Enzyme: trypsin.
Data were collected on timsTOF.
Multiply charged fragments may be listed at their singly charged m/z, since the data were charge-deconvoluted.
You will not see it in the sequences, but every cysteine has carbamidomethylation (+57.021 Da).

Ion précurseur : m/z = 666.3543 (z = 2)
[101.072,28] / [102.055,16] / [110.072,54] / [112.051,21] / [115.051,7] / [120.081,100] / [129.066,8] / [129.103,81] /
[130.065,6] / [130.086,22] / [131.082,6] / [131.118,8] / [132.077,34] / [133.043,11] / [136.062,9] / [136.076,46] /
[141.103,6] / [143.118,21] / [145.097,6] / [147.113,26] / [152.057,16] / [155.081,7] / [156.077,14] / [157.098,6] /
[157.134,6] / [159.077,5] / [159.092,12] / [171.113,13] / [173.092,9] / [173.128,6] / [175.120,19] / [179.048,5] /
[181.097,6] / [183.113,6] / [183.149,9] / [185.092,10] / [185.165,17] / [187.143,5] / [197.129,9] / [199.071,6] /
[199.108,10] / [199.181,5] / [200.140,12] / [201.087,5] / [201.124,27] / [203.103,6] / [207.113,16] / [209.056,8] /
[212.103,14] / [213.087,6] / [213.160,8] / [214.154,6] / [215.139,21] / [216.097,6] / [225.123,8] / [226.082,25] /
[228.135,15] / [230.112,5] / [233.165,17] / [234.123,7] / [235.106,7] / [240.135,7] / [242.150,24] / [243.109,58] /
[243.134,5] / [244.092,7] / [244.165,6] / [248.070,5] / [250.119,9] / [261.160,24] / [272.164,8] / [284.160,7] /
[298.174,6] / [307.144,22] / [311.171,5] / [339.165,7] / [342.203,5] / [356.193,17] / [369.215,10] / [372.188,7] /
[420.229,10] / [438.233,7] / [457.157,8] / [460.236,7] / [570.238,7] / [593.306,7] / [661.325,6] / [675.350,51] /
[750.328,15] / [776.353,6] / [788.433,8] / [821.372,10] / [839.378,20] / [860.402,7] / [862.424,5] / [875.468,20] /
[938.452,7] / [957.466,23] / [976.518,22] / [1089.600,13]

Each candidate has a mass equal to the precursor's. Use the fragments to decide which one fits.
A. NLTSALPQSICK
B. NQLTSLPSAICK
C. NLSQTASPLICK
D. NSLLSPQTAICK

Which one? B, NQLTSLPSAICK. In terms of matched b and y ions, the counts are 4 for A, 11 for B, 5 for C and 3 for D.

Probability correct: 0.99
Marked peaks: {"imm Q": 101.072, "y1-18": 129.103, "y1-17": 130.086, "imm C(cam)": 133.043, "y1": 147.113, "b2-17": 226.082, "b2": 243.109, "internal SLP": 298.174, "y2": 307.144, "b3-17": 339.165, "b3": 356.193, "internal LPSA": 369.215, "y3": 420.229, "y8^2": 438.233, "y6": 675.350, "y7": 788.433, "y8": 875.468, "y9": 976.518, "y10": 1089.600}